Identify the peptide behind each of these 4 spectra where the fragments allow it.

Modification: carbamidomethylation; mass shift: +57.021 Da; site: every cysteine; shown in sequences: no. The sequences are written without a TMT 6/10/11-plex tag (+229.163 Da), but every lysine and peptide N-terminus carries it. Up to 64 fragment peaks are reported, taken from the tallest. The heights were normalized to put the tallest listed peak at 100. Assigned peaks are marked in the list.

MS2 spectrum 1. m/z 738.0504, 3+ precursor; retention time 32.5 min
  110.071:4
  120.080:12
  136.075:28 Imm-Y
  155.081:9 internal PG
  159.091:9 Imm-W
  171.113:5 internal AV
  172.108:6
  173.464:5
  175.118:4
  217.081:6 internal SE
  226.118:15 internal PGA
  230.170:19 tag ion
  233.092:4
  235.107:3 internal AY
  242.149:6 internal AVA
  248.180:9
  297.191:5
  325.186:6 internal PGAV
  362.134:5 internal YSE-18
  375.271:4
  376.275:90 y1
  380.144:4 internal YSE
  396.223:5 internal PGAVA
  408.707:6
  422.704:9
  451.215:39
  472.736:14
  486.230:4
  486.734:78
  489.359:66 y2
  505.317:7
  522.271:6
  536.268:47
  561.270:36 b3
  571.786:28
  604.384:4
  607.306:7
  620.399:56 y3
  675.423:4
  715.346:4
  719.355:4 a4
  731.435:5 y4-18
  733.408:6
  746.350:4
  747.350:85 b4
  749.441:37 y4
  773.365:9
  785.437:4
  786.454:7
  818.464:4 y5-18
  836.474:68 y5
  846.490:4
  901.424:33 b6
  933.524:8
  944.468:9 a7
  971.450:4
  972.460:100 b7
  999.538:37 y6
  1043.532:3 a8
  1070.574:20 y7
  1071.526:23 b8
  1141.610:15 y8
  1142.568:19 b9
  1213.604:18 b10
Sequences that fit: {"ESDWPGAVAAYSEMIK": 0.99}
Species: Chaetomium thermophilum
Likely also present: IVTDGAFLQVDQSAITGESLAVEK, charge 4, m/z 738.16; its peaks: 505.317 [y2], 604.384 [y3], 675.423 [y4], 786.454 [b6], 933.524 [b7]

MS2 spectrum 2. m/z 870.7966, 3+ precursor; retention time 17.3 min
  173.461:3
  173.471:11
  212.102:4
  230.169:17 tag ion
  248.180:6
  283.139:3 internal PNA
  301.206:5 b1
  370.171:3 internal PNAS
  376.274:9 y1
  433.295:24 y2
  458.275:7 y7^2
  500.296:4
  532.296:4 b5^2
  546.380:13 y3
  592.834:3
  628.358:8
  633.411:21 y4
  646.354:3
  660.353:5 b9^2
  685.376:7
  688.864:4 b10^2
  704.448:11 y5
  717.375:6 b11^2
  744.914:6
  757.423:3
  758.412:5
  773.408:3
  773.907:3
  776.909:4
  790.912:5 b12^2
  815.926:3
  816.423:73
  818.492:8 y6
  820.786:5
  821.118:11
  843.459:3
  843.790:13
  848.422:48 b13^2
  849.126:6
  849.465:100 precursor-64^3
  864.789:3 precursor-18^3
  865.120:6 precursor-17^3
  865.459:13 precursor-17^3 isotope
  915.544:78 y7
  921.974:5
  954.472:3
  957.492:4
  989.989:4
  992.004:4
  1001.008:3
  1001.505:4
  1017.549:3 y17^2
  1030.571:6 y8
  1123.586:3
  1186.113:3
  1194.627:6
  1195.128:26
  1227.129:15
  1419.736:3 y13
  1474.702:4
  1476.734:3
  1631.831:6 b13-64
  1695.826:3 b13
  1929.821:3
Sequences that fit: {"AM(ox)EKEAGGAGGFDPNASIGK": 0.99}
Species: Chaetomium thermophilum

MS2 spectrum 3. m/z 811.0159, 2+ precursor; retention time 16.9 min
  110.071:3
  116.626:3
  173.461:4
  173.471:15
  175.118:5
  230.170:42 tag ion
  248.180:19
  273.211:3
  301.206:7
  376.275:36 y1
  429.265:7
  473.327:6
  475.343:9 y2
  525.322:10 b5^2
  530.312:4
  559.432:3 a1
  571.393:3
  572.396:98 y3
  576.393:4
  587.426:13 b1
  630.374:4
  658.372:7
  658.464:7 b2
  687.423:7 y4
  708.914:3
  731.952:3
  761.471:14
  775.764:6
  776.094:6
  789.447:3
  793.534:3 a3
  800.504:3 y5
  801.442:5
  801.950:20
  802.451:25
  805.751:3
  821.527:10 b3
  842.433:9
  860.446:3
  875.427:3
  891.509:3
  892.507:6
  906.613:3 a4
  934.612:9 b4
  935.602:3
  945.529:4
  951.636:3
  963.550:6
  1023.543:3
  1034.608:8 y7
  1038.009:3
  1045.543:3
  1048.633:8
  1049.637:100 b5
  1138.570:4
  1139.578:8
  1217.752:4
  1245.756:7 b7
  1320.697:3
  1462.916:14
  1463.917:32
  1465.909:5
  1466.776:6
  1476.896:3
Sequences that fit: {"KAYIDPVK": 0.99}
Species: Chaetomium thermophilum

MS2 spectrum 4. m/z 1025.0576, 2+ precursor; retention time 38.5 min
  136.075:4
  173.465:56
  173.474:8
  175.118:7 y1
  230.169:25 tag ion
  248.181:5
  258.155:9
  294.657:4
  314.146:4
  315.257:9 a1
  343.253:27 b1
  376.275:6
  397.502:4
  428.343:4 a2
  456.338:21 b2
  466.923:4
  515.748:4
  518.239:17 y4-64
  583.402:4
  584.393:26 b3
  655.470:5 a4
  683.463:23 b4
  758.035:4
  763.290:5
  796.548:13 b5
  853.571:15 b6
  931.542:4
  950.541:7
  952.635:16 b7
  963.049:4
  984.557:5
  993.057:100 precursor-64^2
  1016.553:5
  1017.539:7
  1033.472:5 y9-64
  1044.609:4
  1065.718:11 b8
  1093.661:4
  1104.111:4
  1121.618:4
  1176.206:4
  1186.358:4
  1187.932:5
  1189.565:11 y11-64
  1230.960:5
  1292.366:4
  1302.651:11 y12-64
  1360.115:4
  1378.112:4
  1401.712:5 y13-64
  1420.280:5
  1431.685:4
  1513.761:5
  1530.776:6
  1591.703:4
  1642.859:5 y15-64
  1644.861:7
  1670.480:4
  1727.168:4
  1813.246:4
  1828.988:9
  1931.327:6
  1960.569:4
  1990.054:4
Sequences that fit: {"LIQVLGVLMGVDM(ox)EMR": 0.35, "LIQVLGVLM(ox)GVDMEMR": 0.35, "LIQVLGVLMGVDMEM(ox)R": 0.30}
The site of the modification is ambiguous.
Species: Chaetomium thermophilum

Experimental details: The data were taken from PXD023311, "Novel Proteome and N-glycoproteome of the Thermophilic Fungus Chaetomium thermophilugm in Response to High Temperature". Organism of origin: Thermochaetoides thermophila. Protease: trypsin. How were the spectra acquired? On Q Exactive Plus, using HCD.